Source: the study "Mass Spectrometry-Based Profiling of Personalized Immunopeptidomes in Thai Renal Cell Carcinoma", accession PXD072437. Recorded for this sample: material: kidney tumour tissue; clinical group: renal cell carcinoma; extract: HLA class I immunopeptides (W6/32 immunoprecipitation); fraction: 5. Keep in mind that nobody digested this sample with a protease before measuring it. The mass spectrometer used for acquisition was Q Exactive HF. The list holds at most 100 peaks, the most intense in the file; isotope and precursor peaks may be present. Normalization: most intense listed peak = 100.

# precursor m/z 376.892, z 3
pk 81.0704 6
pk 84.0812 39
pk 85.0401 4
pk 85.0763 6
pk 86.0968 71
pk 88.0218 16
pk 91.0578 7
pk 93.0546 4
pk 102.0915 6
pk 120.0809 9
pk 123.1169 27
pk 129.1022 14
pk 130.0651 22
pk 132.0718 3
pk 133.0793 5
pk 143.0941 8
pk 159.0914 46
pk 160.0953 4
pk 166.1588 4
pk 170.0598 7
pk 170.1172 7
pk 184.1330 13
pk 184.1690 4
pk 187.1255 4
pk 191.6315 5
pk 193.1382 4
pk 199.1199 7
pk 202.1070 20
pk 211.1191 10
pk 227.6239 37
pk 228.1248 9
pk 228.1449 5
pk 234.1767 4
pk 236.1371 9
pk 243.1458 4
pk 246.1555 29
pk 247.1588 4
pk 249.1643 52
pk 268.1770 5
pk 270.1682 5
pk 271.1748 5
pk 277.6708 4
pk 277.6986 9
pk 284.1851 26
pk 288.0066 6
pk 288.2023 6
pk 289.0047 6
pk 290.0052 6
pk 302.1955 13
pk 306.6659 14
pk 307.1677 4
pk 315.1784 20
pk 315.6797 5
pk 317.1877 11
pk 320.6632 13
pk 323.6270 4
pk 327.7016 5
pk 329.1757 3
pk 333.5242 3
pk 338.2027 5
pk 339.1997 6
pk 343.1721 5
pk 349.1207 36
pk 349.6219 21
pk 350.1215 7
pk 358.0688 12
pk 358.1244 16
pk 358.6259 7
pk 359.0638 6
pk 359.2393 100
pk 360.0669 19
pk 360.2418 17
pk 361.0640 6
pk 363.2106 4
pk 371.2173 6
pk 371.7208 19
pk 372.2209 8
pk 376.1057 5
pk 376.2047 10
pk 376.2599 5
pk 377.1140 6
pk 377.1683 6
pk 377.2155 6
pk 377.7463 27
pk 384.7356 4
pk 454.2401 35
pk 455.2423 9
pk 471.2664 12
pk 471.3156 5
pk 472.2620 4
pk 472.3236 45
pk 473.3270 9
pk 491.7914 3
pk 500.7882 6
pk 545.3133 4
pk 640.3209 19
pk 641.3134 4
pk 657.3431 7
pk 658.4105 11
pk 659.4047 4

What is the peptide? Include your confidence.
KRADWLARL [confident]

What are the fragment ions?
288.2023 y_2 +RL | 359.2393 y_3 +A | 472.3236 y_4 +L | 500.7882 y_8^2+ | 471.2664 b_4 | 236.1371 b_4^2+ | 657.3431 b_5 +W | 329.1757 b_5^2+ | 271.1748 y_2-17 | 268.1770 b_2-17 | 454.2401 b_4-17 | 227.6239 b_4-17^2+ | 640.3209 b_5-17 | 320.6632 b_5-17^2+ | 371.2173 precursor-17^3+ | 343.1721 internal RAD | 84.0812 imm(K-17) | 86.0968 imm(L/I) | 159.0914 imm(W) | 160.0953 imm(W) isotope | 228.1248 b_4-17^2+ isotope | 360.2418 y_3 isotope | 455.2423 b_4-17 isotope | 473.3270 y_4 isotope

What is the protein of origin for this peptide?
Dehydrodolichyl diphosphate synthase complex subunit DHDDS (DHDDS, Q86SQ9), residues 320 to 328.

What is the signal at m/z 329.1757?
The peak at m/z 329.1757 is b_5^2+: the first 5 residues (KRADW), charge 2+.

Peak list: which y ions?
y2, y3, y4 and y8.